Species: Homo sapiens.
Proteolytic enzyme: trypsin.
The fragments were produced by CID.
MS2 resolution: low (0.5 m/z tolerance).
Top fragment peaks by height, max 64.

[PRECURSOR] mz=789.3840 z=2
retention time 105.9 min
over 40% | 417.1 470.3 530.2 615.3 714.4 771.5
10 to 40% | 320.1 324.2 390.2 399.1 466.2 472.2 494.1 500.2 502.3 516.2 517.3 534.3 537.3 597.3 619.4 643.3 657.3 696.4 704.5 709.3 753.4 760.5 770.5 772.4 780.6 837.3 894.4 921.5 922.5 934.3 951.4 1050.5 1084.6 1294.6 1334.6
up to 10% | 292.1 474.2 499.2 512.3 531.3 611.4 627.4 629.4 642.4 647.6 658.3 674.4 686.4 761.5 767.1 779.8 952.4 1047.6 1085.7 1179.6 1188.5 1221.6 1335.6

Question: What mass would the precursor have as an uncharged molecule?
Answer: The neutral mass is 1576.753 Da, from (m/z − 1.00728) × 2.

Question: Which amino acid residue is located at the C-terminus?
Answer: The residue is arginine (R).

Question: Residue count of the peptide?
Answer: Peptide length = 13 residues.

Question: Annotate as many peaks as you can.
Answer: 390.2 = y3 +TNR, 537.3 = y4 +F, 709.3 = y5 +D[Carbamidomethyl], 837.3 = y6 +Q, 951.4 = y7 +N, 1050.5 = y8 +V, 1179.6 = y9 +E, 1294.6 = y10 +D, 704.5 = y11^2 +I, 399.1 = b4, 627.4 = b6 +EV, 1188.5 = b10, 934.3 = y7-17, 500.2 = a5, 780.6 = prec-18^2, 952.4 = y7 isotope

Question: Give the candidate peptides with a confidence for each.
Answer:
#1 GLIDEVNQD[Carbamidomethyl]FTNR | fairly confident, 90%

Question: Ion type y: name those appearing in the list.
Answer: y3, y4, y5, y6, y7, y8, y9, y10 and y11.